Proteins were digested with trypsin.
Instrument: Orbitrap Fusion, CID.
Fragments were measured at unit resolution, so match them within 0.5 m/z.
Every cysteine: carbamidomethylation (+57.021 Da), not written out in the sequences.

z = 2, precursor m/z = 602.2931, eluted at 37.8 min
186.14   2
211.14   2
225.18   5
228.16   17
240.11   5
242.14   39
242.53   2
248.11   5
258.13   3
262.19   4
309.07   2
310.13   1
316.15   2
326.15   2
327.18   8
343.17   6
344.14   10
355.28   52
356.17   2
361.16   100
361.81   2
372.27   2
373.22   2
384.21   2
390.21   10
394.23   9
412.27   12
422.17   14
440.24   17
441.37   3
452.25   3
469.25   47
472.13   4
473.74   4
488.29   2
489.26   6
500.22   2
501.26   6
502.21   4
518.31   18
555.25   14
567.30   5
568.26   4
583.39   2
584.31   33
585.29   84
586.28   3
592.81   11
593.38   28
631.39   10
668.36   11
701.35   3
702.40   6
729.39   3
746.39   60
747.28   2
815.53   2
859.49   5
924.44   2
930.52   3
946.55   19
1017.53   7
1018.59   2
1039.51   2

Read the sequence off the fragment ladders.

The precursor m/z of 602.2931 at charge 2+ translates to a neutral mass of 1202.572 Da.

The y ladder begins at 19.018 (water plus a proton) and is read from the C-terminus:
y2 262.19: +243.17 = a gap that may be D + K/Q, or E + N, or G + W, or R + S (this step gives no order)
y3 390.21: +128.02 = K/Q
y4 518.31: +128.10 = K/Q
y5 631.39: +113.08 = L/I
y6 746.39: +115.00 = D
y7 859.49: +113.10 = L/I
y8 946.55: +87.06 = S
From the end of the y ladder to the whole peptide (MH+): 257.03 = a gap that may be A + W, or C(+57.02) + P, or E + K/Q, or R + T (this step gives no order)

Together the steps give [257.03]SLDL(K/Q)(K/Q)[243.17], with each open stretch written as its mass. I and L are not distinguished.

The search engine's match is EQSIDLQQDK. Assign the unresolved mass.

- EQ: calculated 257.101, observed 257.03
- DK: calculated 243.122, observed 243.17
The peptide's calculated mass is 1202.578 Da.

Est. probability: 0.99
Peaks accounted for: 240.11 (b2-H2O+); 258.13 (b2+); 262.19 (y2+); 327.18 (b3-H2O+); 372.27 (y3-H2O+); 390.21 (y3+); 440.24 (b4-H2O+); 473.74 (y8++); 501.26 (y4-NH3+); 518.31 (y4+); 555.25 (b5-H2O+); 593.38 (precursor-H2O++); 631.39 (y5+); 668.36 (b6-H2O+); 729.39 (y6-NH3+); 746.39 (y6+); 747.28 (y6+ 13C); 859.49 (y7+); 924.44 (b8-H2O+); 946.55 (y8+); 1039.51 (b9-H2O+)